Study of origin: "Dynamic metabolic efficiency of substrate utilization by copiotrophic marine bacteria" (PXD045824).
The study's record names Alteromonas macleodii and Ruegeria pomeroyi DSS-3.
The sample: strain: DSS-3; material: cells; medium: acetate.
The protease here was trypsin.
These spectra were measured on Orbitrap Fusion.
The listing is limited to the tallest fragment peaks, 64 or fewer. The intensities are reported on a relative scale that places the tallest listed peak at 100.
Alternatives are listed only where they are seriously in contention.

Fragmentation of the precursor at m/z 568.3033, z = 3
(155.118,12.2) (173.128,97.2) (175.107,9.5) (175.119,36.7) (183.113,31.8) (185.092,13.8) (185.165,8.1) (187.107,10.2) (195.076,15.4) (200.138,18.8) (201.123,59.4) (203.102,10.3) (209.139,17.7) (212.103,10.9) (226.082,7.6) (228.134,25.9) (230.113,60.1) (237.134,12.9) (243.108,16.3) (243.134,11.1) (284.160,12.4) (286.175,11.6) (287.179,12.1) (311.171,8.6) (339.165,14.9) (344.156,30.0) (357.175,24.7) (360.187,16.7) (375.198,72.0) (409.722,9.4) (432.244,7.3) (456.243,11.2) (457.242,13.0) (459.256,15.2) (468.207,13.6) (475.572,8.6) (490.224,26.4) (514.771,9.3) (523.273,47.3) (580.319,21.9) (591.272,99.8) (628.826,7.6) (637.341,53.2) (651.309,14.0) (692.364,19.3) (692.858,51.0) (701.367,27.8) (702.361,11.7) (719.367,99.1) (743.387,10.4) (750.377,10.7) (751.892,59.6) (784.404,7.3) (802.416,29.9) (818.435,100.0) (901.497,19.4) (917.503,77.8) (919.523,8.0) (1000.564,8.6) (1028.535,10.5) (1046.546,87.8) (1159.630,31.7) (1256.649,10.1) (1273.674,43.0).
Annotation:
173.128	a2
175.107	internal TT-CO
175.119	y1
183.113	b2-H2O
185.092	internal TT-H2O
200.138	internal NL-CO
201.123	b2
203.102	internal TT
212.103	internal TQ-H2O
228.134	internal NL
230.113	internal TQ
243.108	internal QN
243.134	internal LE
284.160	b3-H2O
339.165	internal NLE-H2O
344.156	internal TQN
357.175	internal NLE
360.187	y6²⁺
375.198	y3
409.722	y7²⁺
456.243	internal NLEV
457.242	internal TQNL
459.256	y8²⁺
490.224	y4
514.771	y9-H2O²⁺
580.319	y10²⁺
591.272	y5
628.826	y11-NH3²⁺
637.341	y11²⁺
692.364	y12-H2O²⁺
692.858	y12-NH3²⁺
701.367	y12²⁺
719.367	y6
751.892	y13²⁺
802.416	y14²⁺
818.435	y7
917.503	y8
1028.535	y9-H2O
1046.546	y9
1159.630	y10
1256.649	y11-NH3
1273.674	y11
ID: VTTQNLEVVKTDAER [99%]
Monoisotopic mass: 1701.8897 Da
Precursor error: -1.0 ppm
Matched intensity: 84%
Backbone bonds with an ion: 13 of 14
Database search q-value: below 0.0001
Observed mass: 1701.888 Da